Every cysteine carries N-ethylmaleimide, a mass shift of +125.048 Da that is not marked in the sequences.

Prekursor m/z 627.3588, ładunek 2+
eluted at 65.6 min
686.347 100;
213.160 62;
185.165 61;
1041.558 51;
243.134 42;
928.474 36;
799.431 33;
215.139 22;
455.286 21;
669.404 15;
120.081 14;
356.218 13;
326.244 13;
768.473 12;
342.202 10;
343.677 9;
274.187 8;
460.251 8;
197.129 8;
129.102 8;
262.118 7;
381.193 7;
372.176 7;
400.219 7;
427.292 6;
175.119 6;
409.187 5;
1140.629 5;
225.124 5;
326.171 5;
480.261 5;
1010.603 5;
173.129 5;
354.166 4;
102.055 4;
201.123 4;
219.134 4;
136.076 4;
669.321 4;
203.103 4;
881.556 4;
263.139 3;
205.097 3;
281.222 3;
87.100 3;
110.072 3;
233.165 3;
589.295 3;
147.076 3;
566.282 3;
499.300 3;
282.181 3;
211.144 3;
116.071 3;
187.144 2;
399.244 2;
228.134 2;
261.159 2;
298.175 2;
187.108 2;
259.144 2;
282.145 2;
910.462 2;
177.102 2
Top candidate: IVIELPEGEVR
Reliability: confident
Modifications: none | Elemental formula: C56H96N14O18 | Monoisotopic mass: 1252.7027 Da | Precursor mass error: +0.3 ppm | Matched intensity: 75% | Backbone bonds with an ion: 9 of 10 | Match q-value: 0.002 | Neutral mass: 1252.703 Da | Residues the ladder does not order: G8-E9
Assigned peaks: y6 686.347 | b2 213.160 | a2 185.165 | y9 1041.558 | internal-IE 243.134 | y8 928.474 | y7 799.431 | internal-IE-CO 215.139 | b4 455.286 | internal-IEL 356.218 | b3 326.244 | internal-VIE 342.202 | y6++ 343.677 | y2 274.187 | y4 460.251 | y7++ 400.219 | a4 427.292 | y1 175.119 | y10 1140.629 | internal-IE-H2O 225.124 | E immonium 102.055 | y6-NH3 669.321 | y5 589.295 | internal-LP 211.144 | y8-H2O 910.462

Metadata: This sample is of Caenorhabditis elegans origin. Conditions of this sample: material: whole worms; genotype: wild type; time: day 5 of adulthood; extract: diGly (K-ε-GG) peptide enrichment; treatment: vector RNAi (control). Cleavage enzyme: trypsin. Instrument: Q Exactive HF (fragmentation by HCD).